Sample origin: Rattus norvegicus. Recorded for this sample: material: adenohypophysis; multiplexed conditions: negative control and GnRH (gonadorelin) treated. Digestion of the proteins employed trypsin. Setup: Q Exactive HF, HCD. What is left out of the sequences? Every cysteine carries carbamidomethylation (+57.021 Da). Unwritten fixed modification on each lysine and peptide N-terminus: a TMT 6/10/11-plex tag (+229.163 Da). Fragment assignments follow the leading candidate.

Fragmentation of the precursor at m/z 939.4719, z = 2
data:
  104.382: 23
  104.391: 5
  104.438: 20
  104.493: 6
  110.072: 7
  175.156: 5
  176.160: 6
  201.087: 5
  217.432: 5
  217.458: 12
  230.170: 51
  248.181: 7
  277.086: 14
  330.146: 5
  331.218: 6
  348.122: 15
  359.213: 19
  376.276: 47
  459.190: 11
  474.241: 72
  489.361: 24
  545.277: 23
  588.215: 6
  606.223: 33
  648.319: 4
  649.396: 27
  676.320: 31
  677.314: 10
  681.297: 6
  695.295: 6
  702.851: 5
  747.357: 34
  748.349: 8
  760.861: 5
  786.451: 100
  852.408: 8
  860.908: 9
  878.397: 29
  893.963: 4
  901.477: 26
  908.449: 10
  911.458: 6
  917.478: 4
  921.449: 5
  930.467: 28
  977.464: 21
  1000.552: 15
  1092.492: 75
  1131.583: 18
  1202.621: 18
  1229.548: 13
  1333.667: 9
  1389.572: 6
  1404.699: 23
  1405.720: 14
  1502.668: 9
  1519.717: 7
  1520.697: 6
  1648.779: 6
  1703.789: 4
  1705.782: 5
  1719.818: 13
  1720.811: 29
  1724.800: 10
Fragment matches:
  376.276 y1 +K
  489.361 y2 +L
  649.396 y3 +C
  786.451 y4 +H
  901.477 y5 +D
  1000.552 y6 +V
  1131.583 y7 +M
  1202.621 y8 +A
  1333.667 y9 +M
  1404.699 y10 +A
  702.851 y10 2+
  1519.717 y11 +D
  359.213 b1 +E
  474.241 b2 +D
  545.277 b3 +A
  676.320 b4 +M
  747.357 b5 +A
  878.397 b6 +M
  977.464 b7 +V
  1092.492 b8 +D
  1229.548 b9 +H
  1389.572 b10 +C
  695.295 b10 2+
  1502.668 b11 +L
  331.218 a1
  648.319 a4
  930.467 prec-H2O 2+
  110.072 Imm-H
  230.170 whole tag
Rank 1: EDAMAMVDHCLK [firm, 99%]
Molecular formula: C73[13C]8H134N18[15N]2O24S3 | Matched intensity: 69% | Taxon: Rattus norvegicus